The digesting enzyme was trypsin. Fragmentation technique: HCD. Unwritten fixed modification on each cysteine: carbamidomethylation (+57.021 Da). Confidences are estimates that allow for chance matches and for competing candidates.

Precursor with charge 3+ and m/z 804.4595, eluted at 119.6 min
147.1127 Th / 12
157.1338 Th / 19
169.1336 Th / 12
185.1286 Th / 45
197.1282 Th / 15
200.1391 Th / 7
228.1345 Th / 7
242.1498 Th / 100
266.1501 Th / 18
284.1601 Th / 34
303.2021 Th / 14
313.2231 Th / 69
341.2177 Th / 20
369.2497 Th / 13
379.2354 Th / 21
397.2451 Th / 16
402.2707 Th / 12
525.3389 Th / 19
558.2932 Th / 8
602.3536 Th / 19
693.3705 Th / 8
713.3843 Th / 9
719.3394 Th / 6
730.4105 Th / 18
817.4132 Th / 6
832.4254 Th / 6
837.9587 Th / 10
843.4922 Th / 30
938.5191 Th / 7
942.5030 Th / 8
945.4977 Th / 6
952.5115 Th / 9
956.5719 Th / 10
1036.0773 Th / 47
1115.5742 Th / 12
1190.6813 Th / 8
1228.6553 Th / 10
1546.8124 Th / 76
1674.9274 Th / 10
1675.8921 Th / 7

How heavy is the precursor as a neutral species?
2410.357 Da, i.e. (m/z − 1.00728) × 3.

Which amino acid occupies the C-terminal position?
Lysine, K.

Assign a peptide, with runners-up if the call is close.
IAGVPVSIKPSGDAYLIQAEVGVK (prob. 99%)

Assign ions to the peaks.
y1 = 147.1127, y3 = 303.2021, y4 = 402.2707, y6 = 602.3536, y7 = 730.4105, y8 = 843.4922, y9 = 956.5719, y11 = 1190.6813, y15 = 1546.8124, y16(2+) = 837.9587, y20(2+) = 1036.0773, b2 = 185.1286, b3 = 242.1498, b4 = 341.2177, y7-NH3 = 713.3843, a2 = 157.1338, a4 = 313.2231, internal-VP-CO = 169.1336, internal-VP = 197.1282, internal-AGV = 228.1345, internal-PVS-H2O = 266.1501, internal-PVS = 284.1601, internal-PVSI = 397.2451, internal-PVSIK = 525.3389

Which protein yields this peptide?
Protein kinase domain-containing protein (B9G79_03640, A0A1Z3N5I6, Bdellovibrio bacteriovorus), residues 599 to 622.